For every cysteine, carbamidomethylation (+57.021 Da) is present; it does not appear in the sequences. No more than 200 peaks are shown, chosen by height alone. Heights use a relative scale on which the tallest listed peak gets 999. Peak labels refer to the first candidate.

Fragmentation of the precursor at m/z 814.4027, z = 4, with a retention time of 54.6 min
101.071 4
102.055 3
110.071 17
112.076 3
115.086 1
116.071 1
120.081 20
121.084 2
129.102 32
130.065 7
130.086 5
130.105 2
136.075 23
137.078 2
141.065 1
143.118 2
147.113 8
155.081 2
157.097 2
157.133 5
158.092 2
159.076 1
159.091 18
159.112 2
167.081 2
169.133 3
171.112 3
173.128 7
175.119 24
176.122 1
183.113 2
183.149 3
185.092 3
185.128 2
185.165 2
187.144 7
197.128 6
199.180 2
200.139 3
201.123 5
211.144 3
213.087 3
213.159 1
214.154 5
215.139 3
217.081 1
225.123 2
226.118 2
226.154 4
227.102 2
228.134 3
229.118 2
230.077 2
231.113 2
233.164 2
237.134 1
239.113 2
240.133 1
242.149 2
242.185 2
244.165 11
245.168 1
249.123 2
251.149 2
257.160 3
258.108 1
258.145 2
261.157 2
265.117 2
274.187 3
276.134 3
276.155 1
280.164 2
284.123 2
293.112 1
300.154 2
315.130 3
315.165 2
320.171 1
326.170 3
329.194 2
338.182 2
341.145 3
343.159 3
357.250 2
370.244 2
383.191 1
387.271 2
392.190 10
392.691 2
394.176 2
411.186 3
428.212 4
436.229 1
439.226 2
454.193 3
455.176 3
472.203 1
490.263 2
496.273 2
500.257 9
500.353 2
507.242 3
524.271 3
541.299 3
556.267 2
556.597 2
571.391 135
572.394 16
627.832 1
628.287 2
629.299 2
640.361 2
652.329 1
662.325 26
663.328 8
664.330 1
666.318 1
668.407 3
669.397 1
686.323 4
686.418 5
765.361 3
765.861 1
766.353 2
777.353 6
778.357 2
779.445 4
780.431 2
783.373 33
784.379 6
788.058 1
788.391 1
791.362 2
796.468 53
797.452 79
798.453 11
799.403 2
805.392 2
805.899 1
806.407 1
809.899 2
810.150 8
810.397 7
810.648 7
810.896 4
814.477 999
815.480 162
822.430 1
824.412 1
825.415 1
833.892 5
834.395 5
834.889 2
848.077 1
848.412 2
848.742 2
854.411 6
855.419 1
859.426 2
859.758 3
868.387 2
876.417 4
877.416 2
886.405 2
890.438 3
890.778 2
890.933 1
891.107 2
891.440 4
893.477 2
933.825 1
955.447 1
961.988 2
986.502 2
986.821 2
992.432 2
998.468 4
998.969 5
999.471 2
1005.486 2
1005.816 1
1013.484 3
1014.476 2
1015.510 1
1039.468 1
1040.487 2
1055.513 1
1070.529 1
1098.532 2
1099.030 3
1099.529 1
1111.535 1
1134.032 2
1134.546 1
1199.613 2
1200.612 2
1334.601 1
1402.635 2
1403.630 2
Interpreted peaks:
175.119 → y1 +R
436.229 → y3 +NF
662.325 → y5 +PE
777.353 → y6 +D
876.417 → y7 +V
1013.484 → y8 +H
507.242 → y8^2
627.832 → y10^2 +KL
765.361 → y12^2 +CD
833.892 → y13^2 +H
556.267 → y13^3
890.438 → y14^2 +L
998.468 → y16^2 +SE
1098.532 → y18^2 +SL
1134.032 → y19^2 +A
805.392 → y20^3 +F
848.077 → y22^3 +GA
242.149 → b2 +QL
472.203 → b4 +DD
629.299 → b17^3
158.092 → y1-NH3
225.123 → b2-NH3
454.193 → b4-H2O
455.176 → b4-NH3
824.412 → b8-NH3
101.071 → a1
214.154 → a2
809.899 → p-H2O^4
810.150 → p-NH3^4
102.055 → E immonium
110.071 → H immonium
120.081 → F immonium
121.084 → F immonium 13C
176.122 → y1 13C
556.597 → y13^3 13C
663.328 → y5 13C
664.330 → y5 13C2
765.861 → y12^2 13C
778.357 → y6 13C
810.397 → p-NH3^4 13C
810.648 → p-NH3^4 13C2
810.896 → p-NH3^4 13C3
825.415 → b8-NH3 13C
834.395 → y13^2 13C
848.412 → y22^3 13C
848.742 → y22^3 13C2
877.416 → y7 13C
890.933 → y14^2 13C
998.969 → y16^2 13C
999.471 → y16^2 13C2
1099.030 → y18^2 13C
1099.529 → y18^2 13C2
Leading candidate: QLDDLKGAFASLSELHCDKLHVDPENFR (high)
Molecular formula: C142H220N40O46S; Calculated mass: 3253.5826 Da; Error: -0.3 ppm; Matched intensity: 10%; Protein match: Hemoglobin fetal subunit beta (P02081); Position in protein: 76-103; Species: Bos taurus

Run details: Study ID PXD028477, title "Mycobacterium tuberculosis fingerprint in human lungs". The study covers Homo sapiens and Mycobacterium tuberculosis H37Rv. Recorded for this sample: material: exhaled breath condensate; extract: total protein, trypsin digest. Protease used: trypsin. Acquisition instrument: Q Exactive HF-X.